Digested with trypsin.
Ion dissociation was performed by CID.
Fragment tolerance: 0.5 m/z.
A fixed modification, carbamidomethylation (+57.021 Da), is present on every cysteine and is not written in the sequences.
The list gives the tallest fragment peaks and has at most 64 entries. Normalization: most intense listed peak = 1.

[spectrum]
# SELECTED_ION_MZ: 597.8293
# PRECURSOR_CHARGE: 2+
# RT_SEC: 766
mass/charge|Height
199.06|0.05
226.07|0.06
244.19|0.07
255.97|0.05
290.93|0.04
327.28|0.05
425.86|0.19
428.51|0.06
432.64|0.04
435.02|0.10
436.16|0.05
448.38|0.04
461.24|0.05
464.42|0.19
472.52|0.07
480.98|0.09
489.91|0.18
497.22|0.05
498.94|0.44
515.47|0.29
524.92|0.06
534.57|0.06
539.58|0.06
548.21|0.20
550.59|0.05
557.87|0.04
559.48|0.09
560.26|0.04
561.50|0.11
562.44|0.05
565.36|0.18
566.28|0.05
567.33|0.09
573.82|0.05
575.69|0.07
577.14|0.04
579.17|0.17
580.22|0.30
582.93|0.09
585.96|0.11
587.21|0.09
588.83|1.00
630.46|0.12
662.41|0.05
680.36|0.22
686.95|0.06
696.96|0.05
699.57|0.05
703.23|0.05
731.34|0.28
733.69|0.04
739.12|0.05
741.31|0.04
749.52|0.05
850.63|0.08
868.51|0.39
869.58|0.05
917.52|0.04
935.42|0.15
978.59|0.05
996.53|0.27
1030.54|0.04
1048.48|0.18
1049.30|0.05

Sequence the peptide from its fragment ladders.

The precursor sits at m/z 597.8293 with charge 2+, so the neutral mass is 1193.644 Da.

With water plus a proton (19.018) as the starting point, the y ladder from the C-terminus reads:
y 428.51: +409.49 = a gap, not read here
y 515.47: +86.96 = S
y 630.46: +114.99 = D
y 731.34: +100.88 = T
y 868.51: +137.17 = H
y 996.53: +128.02 = a gap that fits K/Q, or A + G (order open)
From the end of the y ladder to the whole peptide (MH+): 198.12 = a gap that fits P + T, or V + V (order open)

Stepping through the b ions from the N-terminus, beginning from a proton (1.007):
b2 199.06: +198.05 = a gap that fits P + T, or V + V (order open)
b 327.28: +128.22 = a gap that fits K/Q, or A + G (order open)
b 464.42: +137.14 = H
b 565.36: +100.94 = T
b 680.36: +115.00 = D
b 935.42: +255.06 = a gap that fits R + V (order open)
b 1048.48: +113.06 = L/I
Delta (MH+ - H2O - last b): 128.16 = K/Q

The complement of y 428.51 lies 168.27 from b 935.42: a gap that fits A + P (order open)

Putting the steps together: (198.05 Da)(128.22 Da)HTDS(168.27 Da)L(K/Q). This is not a full sequence. Read L as L or I.

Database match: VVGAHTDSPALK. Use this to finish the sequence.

The gap of 198.05 is VV, calculated 198.137.
The gap of 128.22 is GA, calculated 128.059.
The gap of 168.27 is PA, calculated 168.090.
The peptide's calculated mass is 1193.640 Da.

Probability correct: 99%
Matched peaks:
588.83: p-H2O^2
498.94: y10^2
868.51: y8
515.47: y5
731.34: y7
996.53: y10
680.36: b7
425.86: y8-H2O^2
464.42: b5
565.36: b6
1048.48: b11
489.91: y10-H2O^2
935.42: b10
630.46: y6
435.02: y8^2
428.51: y4
662.41: b7-H2O
199.06: b2
327.28: b4
749.52: b8-H2O
1049.30: b11 13C
566.28: b6 13C
869.58: y8 13C
978.59: y10-H2O
917.52: b10-H2O
1030.54: b11-H2O